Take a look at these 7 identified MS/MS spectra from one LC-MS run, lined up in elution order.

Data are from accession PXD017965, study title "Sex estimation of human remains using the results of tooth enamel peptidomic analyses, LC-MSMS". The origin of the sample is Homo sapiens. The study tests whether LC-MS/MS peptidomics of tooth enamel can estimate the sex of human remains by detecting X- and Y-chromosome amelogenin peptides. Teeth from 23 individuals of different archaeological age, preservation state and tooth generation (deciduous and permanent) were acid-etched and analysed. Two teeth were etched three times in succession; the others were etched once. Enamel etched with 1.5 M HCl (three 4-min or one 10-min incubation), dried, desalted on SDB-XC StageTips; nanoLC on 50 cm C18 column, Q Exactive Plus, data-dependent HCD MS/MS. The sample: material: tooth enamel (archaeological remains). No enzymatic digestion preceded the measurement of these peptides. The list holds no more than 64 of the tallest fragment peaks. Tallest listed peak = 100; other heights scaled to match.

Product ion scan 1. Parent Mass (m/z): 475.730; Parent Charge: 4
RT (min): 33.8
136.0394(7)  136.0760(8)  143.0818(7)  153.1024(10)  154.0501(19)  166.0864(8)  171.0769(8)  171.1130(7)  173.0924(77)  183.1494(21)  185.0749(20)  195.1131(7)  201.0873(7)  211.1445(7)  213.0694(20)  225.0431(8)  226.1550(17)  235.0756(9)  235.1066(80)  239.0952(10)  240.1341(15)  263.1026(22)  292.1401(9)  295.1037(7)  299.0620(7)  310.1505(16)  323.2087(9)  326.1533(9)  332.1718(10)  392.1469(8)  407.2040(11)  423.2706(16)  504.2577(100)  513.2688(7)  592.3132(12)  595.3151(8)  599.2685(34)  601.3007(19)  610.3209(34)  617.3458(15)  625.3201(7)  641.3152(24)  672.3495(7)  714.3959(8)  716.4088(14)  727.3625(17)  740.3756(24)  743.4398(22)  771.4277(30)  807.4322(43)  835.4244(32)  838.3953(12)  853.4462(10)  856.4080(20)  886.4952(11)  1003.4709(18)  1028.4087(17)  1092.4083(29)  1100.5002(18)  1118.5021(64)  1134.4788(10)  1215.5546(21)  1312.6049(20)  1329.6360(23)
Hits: {"DFEKPKEEDPPKAESPG": "highly likely"}
Protein match: Enamelin (ENAM, Q9NRM1)
Residues: 223-239
Residues whose order the peaks leave open: D1-F2, K4-E8, K12-S15, P16-G17
What each peak is: 173.09: y2 | 235.11: a2 | 263.10: b2 | 323.21: internal-PPK | 392.15: b3 | 513.27: internal-PKAES | 599.27: b10-H2O++ | 610.32: internal-PPKAES | 1003.47: b8 | 1100.50: b9-H2O | 1118.50: b9 | 1215.55: b10 | 1312.60: b11

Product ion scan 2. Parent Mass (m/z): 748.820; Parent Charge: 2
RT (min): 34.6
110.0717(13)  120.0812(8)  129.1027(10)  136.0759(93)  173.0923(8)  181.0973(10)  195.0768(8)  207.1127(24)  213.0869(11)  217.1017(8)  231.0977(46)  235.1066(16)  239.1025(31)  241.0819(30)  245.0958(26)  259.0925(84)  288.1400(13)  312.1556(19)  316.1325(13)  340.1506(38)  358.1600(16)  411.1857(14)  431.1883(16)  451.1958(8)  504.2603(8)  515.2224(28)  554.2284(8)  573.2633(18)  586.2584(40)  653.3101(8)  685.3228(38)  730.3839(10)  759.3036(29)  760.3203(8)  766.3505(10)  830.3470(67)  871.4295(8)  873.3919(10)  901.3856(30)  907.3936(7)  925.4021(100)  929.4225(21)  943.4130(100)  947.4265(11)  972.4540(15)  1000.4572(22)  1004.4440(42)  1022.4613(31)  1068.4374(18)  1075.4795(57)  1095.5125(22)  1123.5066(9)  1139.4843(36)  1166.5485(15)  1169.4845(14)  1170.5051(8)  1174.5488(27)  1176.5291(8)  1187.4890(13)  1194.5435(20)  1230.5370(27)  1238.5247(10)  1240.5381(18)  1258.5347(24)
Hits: {"EEVAGGREDPM(+15.99)AYG": "highly likely"}
Protein match: Ameloblastin (AMBN, Q9NP70)
Residues: 263-276
Residues whose order the peaks leave open: G5-D9, P10-M11, Y13-G14
What each peak is: 136.08: imm. Y | 207.11: internal-AY-CO | 213.09: internal-DP | 217.10: internal-PM(+15.99)-CO | 231.10: a2 | 235.11: internal-AY | 239.10: y2 | 241.08: b2-H2O | 245.10: internal-PM(+15.99) | 259.09: b2 | 316.13: internal-PM(+15.99)A | 340.15: b3-H2O | 358.16: b3 | 411.19: b4-H2O | 554.23: y5 | 925.40: b9-H2O | 943.41: b9 | 947.43: y9-CH4SO | 1004.44: y10-CH4SO | 1022.46: b10-H2O | 1068.44: y10 | 1075.48: y11-CH4SO | 1123.51: b11-CH4SO | 1139.48: y11 | 1169.48: b11-H2O | 1174.55: y12-CH4SO | 1187.49: b11 | 1194.54: b12-CH4SO | 1230.54: a12 | 1240.54: b12-H2O | 1258.53: b12

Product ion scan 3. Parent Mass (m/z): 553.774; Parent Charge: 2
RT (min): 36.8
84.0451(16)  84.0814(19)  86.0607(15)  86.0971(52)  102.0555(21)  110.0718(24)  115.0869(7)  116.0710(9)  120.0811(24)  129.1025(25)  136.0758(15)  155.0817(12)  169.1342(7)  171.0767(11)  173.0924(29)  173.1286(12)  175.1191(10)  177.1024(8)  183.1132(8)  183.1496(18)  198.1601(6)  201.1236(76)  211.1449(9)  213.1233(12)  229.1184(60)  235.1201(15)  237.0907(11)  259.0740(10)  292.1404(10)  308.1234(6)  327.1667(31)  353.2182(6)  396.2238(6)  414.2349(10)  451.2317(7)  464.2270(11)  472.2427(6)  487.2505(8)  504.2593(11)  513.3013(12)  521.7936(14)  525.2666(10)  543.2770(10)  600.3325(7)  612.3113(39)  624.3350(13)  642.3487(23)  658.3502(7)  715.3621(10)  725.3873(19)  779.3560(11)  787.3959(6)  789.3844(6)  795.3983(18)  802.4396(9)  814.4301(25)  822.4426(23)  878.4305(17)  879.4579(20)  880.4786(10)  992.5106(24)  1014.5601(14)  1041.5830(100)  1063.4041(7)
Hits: {"VEVDKAVEM(+15.99)A": "highly likely"}
Protein match: Matrix metalloproteinase-20 (MMP20, O60882)
Residues: 136-145
Residues whose order the peaks leave open: V1-E2, D4-A6, V7-E8, M9-A10
What each peak is: 84.05: imm. E-H2O | 84.08: imm. K-NH3 | 102.06: imm. E | 173.09: y2-CH4SO | 201.12: a2 | 229.12: b2 | 237.09: y2 | 472.24: y5-CH4SO | 600.33: y6-CH4SO | 624.34: b6-H2O | 642.35: b6 | 715.36: y7-CH4SO | 779.36: y7 | 814.43: y8-CH4SO | 878.43: y8

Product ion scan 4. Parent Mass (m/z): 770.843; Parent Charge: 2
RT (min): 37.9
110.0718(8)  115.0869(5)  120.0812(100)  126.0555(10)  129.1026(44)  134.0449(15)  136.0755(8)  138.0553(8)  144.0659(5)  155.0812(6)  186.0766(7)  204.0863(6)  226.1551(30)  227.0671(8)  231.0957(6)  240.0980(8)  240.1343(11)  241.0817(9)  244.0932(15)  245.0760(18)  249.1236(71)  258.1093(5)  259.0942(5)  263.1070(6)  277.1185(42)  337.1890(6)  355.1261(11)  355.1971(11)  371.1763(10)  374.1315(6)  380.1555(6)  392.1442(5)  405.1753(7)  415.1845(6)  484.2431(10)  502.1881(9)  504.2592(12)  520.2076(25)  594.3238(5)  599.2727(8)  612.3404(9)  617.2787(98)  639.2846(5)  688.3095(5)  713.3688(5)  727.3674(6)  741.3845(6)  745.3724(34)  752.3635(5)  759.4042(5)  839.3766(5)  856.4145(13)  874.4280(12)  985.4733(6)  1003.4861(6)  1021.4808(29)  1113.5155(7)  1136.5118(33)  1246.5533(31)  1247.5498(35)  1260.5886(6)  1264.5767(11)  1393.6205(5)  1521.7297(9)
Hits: {"FEQDFEKPKEED": "almost certain"}
Protein match: Enamelin (ENAM, Q9NRM1)
Residues: 220-231
Residues whose order the peaks leave open: K9-E11
What each peak is: 120.08: imm. F | 134.04: y1 | 226.16: internal-KP | 231.10: internal-EE-CO | 240.10: internal-EQ-H2O | 241.08: internal-EE-H2O | 244.09: internal-QD | 245.08: y2-H2O | 249.12: a2 | 258.11: internal-EQ | 259.09: internal-EE | 277.12: b2 | 337.19: internal-EKP-H2O | 355.20: internal-EKP | 392.14: internal-DFE | 405.18: b3 | 484.24: internal-PKEE | 502.19: b4-H2O | 520.21: b4 | 599.27: y5-H2O | 617.28: y5 | 688.31: y11-H2O++ | 727.37: y6-H2O | 745.37: y6 | 856.41: y7-H2O | 874.43: y7 | 1003.49: y8-H2O | 1021.48: b8 | 1136.51: y9 | 1246.55: y10-H2O | 1247.55: y10-NH3 | 1260.59: b10-H2O | 1264.58: y10 | 1393.62: y11

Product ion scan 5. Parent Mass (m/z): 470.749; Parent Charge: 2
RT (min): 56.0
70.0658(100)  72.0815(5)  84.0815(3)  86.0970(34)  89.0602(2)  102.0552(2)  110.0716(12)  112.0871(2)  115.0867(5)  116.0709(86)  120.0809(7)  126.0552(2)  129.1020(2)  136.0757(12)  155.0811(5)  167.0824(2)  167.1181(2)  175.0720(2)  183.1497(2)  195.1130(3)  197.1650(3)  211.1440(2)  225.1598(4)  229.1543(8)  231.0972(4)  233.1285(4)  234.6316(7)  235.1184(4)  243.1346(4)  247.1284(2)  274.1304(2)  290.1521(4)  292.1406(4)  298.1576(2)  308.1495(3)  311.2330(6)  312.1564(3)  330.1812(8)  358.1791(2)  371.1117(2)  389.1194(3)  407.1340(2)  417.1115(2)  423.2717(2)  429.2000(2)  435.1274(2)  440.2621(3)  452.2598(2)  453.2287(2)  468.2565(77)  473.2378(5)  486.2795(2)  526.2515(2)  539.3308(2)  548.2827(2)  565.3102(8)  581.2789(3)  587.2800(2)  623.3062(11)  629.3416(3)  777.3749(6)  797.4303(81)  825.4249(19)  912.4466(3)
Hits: {"(-17.03)-QSIRPPYP": "highly likely"}
Protein match: Amelogenin, X isoform (AMELX, Q99217)
Residues: 43-50
Residues whose order the peaks leave open: Q1-I3, P6-Y7
What each peak is: 70.07: imm. P | 86.10: imm. L/I | 112.09: imm. R-NH3 | 116.07: y1 | 136.08: imm. Y | 167.12: internal-PP-CO | 195.11: internal-PP | 234.63: b4++ | 312.16: b3 | 358.18: y3-H2O | 440.26: a4 | 468.26: b4 | 473.24: y4 | 548.28: b5-NH3 | 565.31: b5 | 629.34: y5 | 797.43: a7 | 825.42: b7

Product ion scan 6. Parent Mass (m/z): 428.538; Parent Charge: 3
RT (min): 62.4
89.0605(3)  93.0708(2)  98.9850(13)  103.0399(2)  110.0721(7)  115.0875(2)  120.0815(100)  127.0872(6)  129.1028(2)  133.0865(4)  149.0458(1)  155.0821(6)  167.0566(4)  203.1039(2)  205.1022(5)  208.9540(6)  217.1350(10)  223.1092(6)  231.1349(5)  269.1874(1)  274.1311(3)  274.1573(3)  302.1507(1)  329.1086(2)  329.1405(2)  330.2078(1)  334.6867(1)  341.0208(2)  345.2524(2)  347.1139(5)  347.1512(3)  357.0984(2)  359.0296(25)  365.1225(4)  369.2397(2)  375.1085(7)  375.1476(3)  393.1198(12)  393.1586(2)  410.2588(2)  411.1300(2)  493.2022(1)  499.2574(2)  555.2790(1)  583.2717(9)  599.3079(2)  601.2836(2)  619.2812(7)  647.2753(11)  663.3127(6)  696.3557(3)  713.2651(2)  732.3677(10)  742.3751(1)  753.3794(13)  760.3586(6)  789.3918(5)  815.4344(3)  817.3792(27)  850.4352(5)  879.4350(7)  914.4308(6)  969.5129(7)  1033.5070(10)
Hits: {"GPHM(+15.99)AHLGPFFG": "almost certain"}
Protein match: Enamelin (ENAM, Q9NRM1)
Residues: 68-79
Residues whose order the peaks leave open: G1-P2, H3-H6, F11-G12
What each peak is: 110.07: imm. H | 120.08: imm. F | 127.09: a2 | 155.08: b2 | 223.11: y2 | 274.13: b3-H2O | 302.15: internal-GPF | 493.20: internal-HM(+15.99)AH | 583.27: b6-CH4SO | 619.28: a6 | 647.28: b6 | 696.36: b7-CH4SO | 732.37: a7 | 753.38: b8-CH4SO | 760.36: b7 | 817.38: b8 | 850.44: b9-CH4SO | 914.43: b9

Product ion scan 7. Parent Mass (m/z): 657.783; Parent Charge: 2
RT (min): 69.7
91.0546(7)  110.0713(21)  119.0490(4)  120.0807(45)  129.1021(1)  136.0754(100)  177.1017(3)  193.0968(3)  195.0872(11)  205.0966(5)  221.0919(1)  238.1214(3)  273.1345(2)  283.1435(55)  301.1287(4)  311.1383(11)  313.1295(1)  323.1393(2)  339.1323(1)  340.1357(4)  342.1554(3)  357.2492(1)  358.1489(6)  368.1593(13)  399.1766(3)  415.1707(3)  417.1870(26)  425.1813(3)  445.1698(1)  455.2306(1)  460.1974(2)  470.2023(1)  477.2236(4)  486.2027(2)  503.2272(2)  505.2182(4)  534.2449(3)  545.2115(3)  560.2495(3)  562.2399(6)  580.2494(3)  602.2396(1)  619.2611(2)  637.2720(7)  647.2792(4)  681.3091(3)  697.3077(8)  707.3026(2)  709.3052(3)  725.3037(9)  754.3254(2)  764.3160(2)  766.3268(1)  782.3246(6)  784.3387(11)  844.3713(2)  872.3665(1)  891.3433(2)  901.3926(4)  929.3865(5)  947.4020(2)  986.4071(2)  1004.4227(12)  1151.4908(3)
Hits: {"YFGYFGYHGFG": "almost certain"}
Protein match: Enamelin (ENAM, Q9NRM1)
Residues: 199-209
Residues whose order the peaks leave open: H8-G11
What each peak is: 110.07: imm. H | 120.08: imm. F | 136.08: imm. Y | 193.10: internal-GY-CO | 195.09: internal-HG | 205.10: y2-H2O | 221.09: internal-GY | 273.13: internal-YH-CO | 283.14: a2 | 301.13: internal-YH | 311.14: b2 | 342.16: internal-HGF | 358.15: internal-GYH | 368.16: b3 | 399.18: y4-H2O | 415.17: internal-GYHG | 417.19: y4 | 425.18: internal-GYFG | 505.22: internal-FGYH | 580.25: y5 | 637.27: y6 | 784.34: y7 | 947.40: y8 | 1004.42: y9 | 1151.49: y10